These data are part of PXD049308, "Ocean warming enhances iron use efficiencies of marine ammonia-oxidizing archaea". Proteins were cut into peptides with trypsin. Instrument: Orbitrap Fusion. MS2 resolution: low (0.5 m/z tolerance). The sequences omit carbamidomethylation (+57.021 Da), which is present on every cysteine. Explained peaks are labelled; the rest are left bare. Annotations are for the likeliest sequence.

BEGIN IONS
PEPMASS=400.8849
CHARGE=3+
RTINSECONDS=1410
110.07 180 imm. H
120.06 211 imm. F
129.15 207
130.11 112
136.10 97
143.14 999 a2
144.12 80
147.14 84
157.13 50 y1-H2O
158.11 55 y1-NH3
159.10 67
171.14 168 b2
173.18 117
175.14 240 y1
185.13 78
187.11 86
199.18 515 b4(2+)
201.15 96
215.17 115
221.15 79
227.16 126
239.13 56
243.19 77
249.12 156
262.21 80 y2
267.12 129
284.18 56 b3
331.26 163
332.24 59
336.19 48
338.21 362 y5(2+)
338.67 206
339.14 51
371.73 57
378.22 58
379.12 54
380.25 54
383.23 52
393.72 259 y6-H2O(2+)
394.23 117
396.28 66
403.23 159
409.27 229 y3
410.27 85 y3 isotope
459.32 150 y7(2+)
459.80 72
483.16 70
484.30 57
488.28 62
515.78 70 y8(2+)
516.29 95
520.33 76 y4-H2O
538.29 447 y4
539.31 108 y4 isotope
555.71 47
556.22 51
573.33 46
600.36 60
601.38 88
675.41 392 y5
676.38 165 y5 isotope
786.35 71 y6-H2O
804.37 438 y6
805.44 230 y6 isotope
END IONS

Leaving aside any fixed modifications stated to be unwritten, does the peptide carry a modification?
No reportable modification.

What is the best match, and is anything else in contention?
GLLIEHEFSR (99%)

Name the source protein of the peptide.
Hemerythrin-like domain-containing protein (Nmar_0022, A9A513), residues 78 to 87.